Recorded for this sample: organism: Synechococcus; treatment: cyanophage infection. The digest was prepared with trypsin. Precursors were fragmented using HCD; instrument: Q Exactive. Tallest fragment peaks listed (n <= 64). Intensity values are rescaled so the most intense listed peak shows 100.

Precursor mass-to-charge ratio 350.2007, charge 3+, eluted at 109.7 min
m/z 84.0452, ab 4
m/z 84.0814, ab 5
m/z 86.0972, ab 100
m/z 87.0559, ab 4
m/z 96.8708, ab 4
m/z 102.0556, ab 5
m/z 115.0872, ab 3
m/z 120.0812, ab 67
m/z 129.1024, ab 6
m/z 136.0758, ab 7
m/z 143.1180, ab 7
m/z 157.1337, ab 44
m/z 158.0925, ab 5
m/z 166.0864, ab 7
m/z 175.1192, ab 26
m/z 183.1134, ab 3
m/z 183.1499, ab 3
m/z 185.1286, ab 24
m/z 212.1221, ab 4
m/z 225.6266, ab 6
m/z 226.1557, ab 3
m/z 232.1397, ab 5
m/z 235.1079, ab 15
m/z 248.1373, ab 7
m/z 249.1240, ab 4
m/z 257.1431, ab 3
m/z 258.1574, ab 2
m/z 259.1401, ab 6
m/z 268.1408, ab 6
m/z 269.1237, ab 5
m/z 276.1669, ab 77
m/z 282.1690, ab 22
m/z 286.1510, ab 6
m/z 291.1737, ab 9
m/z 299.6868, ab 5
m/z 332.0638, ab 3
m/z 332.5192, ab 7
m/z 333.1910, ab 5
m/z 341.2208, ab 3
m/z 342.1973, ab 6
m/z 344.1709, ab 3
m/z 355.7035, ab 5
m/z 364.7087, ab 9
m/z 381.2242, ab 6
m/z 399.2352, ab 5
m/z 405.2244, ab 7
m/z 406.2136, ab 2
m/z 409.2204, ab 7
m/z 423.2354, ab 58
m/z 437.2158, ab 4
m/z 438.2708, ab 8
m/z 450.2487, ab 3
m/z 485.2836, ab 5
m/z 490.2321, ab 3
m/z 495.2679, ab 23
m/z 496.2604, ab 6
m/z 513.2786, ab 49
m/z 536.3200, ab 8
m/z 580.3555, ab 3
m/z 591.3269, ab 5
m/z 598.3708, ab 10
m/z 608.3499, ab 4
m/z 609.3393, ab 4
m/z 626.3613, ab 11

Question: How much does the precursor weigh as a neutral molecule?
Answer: 1047.580 Da, from (m/z − 1.00728) × 3.

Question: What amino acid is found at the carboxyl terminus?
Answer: Residue: arginine (R).

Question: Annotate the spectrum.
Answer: Imm-E-H2O = 84.0452, Imm-L/I = 86.0972, Imm-N = 87.0559, a1 = 102.0556, Imm-F = 120.0812, y1-NH3 = 158.0925, y1 = 175.1192, y3^2 = 212.1221, b4-H2O^2 = 248.1373, internal FT = 249.1240, b4^2 = 257.1431, a2 = 258.1574, y2-NH3 = 259.1401, b2-H2O = 268.1408, b2-NH3 = 269.1237, y2 = 276.1669, b2 = 286.1510, internal LNL = 341.2208, b3-H2O = 381.2242, b3 = 399.2352, y3-H2O = 405.2244, y3-NH3 = 406.2136, y3 = 423.2354, a4 = 485.2836, b4-H2O = 495.2679, b4 = 513.2786, y4 = 536.3200, a5 = 598.3708, b5-H2O = 608.3499, b5-NH3 = 609.3393, b5 = 626.3613

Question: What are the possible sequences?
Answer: ERLNLFTR
Assignment confidence: 0.99